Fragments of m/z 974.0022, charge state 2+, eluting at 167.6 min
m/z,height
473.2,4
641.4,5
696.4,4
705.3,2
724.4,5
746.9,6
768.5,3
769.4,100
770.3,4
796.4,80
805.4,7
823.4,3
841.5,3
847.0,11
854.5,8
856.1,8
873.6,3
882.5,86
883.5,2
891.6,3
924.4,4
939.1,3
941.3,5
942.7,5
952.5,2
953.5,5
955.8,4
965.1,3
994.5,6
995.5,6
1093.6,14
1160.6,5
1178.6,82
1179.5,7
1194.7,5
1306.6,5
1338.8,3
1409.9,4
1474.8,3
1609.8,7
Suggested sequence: [TMT6plex]-ENPAQPGAVTGSATVTAF
Assignment confidence: very high
Modifications: a TMT 6/10/11-plex tag on the N-terminus
Theoretical neutral mass: 1945.9948 Da
Precursor error: -2.5 ppm
Explained intensity: 52%
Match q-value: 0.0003
Precursor neutral mass: 1945.990 Da
Stretches of unproven order: E1-N2, P3-A4, P6-A8, T14-V15, T16-F18
Fragment assignments: 473.2: b2 | 641.4: b4 | 696.4: y7 | 769.4: b5 | 770.3: b5+i | 854.5: y9 | 953.5: y10 | 965.1: prec-18(2+) | 994.5: b8 | 1093.6: b9 | 1160.6: y13-18 | 1178.6: y13 | 1179.5: y13+i | 1194.7: b10 | 1306.6: y14 | 1338.8: b12 | 1409.9: b13 | 1474.8: y16 | 1609.8: b15

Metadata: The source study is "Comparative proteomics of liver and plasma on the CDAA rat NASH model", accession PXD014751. Derived from Rattus norvegicus. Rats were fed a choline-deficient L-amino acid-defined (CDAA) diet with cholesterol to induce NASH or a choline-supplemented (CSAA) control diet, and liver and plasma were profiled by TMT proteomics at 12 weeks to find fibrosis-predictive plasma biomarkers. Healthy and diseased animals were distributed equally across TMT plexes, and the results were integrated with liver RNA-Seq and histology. The sample: strain: Han Wistar (RjHan:WI); time: 12 weeks on diet; diet: CDAA and CSAA animals mixed in one TMT plex. Digestion enzyme: trypsin. Note that the data were acquired on Orbitrap Fusion Lumos with CID fragmentation. Fragment m/z values are accurate only to about 0.5.